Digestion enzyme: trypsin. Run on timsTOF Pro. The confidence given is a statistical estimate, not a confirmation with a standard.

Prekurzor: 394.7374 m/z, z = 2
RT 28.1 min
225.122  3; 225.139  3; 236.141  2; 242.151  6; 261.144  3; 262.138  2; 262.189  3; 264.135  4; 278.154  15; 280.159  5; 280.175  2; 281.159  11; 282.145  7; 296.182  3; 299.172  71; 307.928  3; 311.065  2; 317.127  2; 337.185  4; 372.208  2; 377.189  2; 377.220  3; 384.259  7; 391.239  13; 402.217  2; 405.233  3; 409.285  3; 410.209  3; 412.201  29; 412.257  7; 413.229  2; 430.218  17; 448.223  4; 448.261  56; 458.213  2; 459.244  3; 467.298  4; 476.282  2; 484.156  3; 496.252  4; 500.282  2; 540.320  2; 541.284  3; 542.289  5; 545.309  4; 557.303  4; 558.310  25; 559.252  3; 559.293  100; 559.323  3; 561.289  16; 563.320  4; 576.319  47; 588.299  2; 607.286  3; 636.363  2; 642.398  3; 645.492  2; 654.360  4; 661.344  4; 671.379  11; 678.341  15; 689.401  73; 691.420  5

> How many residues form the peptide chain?
Number of residues: 7.

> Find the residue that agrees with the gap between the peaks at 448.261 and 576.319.
A gap of 128.058 fits glutamine (Q), residue mass 128.059.

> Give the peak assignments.
y2	278.154
y3	391.239
y4	448.261
y5	576.319
y6	689.401
y5-NH3	559.293
int(LQ)	242.151
int(LQG)	299.172
int(LQGL)	412.257

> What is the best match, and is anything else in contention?
VLQGLMK
Confidence: high

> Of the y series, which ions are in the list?
y2, y3, y4, y5 and y6.